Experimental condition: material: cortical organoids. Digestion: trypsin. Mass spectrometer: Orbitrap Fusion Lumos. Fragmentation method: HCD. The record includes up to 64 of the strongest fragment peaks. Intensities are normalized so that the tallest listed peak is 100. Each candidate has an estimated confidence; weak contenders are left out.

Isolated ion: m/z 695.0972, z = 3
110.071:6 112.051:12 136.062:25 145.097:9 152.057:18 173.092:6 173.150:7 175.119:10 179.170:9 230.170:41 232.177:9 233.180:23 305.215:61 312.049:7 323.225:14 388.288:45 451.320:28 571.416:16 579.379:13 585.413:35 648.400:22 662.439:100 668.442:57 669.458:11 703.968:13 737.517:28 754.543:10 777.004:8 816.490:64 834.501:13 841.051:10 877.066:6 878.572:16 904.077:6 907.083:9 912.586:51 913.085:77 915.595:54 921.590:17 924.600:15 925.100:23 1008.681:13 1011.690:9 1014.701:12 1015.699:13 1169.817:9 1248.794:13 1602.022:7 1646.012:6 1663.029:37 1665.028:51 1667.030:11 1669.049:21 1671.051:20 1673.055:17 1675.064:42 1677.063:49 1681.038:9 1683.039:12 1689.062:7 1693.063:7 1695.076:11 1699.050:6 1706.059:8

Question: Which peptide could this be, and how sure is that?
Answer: (+304.21)-K(+304.21)K(+304.21)PAS(+79.97)QK(+304.21) (very strong, 99%)

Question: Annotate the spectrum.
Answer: y1 at 451.32, y2 at 579.38, b1 at 737.52, b2 at 1169.82, b2 2+ at 585.41, b4 2+ at 669.46, y3-H3PO4 at 648.40, y5-H3PO4 at 816.49, y6-H3PO4 at 1248.79, b5-H3PO4 2+ at 703.97, parent-H3PO4 3+ at 662.44, whole tag at 305.22

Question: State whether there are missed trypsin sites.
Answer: 1 in total, after K1.